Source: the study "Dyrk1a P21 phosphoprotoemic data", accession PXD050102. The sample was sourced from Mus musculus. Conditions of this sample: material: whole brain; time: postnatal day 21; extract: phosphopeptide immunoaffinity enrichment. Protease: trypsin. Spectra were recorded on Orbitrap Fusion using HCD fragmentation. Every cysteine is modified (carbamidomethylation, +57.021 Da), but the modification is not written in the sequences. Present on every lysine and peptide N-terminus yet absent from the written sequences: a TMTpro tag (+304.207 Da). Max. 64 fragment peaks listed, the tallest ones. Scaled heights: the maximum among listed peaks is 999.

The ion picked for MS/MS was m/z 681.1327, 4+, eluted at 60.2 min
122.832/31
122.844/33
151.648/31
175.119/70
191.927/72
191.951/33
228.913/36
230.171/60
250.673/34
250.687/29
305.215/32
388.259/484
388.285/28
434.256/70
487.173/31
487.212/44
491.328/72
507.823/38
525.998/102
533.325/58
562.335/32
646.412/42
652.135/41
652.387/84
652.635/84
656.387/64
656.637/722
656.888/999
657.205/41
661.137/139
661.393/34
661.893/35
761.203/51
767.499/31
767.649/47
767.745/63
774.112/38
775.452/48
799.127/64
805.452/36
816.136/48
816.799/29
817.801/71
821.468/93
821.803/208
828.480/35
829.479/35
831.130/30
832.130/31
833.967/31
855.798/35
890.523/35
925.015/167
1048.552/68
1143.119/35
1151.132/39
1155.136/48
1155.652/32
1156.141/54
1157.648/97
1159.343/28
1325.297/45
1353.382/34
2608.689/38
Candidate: EVIEASDKEGLS[+79.9663]PAKR - 99%
Molecular formula: C97[13C]21H201N24[15N]6O39P
Calculated mass: 2720.4931 Da
Mass error: +3.1 ppm
Backbone bonds with an ion: 9 of 15
Precursor neutral mass: 2720.502 Da
Stretches of unproven order: A5-D7, K8-E9, L11-S12, P13-K15
Fragment matches:
  175.119 y1
  305.215 cleaved tag
  388.259 y4^2
  434.256 b1
  507.823 y7-H3PO4^2
  533.325 b2
  646.412 b3
  656.637 parent-H3PO4^4
  656.888 parent-H3PO4^4 M+1
  775.452 b4
  805.452 b9^2
  828.480 b5-H2O
  829.479 b5-H2O M+1
  833.967 b10^2
  925.015 b12-H3PO4^2
  1048.552 b7